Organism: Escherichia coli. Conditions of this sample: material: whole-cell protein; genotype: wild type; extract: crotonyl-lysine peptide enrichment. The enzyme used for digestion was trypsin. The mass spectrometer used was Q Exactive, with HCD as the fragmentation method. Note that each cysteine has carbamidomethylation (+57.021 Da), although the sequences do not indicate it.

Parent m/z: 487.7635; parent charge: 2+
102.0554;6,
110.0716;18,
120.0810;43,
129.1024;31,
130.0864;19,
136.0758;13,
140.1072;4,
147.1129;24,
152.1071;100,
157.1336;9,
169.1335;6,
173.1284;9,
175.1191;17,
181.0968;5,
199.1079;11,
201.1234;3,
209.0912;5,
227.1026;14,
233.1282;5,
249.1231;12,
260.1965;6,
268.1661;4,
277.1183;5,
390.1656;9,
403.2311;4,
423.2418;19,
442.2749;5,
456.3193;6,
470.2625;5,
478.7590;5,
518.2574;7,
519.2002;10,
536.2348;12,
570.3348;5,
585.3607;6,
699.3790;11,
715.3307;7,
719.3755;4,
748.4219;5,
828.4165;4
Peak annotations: 147.1129 [y1 +K] | 260.1965 [y2 +I] | 585.3607 [y4 +K[+68.0262]E] | 423.2418 [y6 2+ +M[+15.9949]I] | 390.1656 [b3 +EM[+15.9949]I] | 715.3307 [b5 +K[+68.0262]E] | 828.4165 [b6 +I] | 129.1024 [y1-H2O] | 130.0864 [y1-NH3] | 102.0554 [a1] | 478.7590 [precursor-H2O 2+]
Suggested sequence: EM[+15.9949]IK[+68.0262]EIK - medium, 65%; other - very low, 35%
Precursor neutral mass: 973.512 Da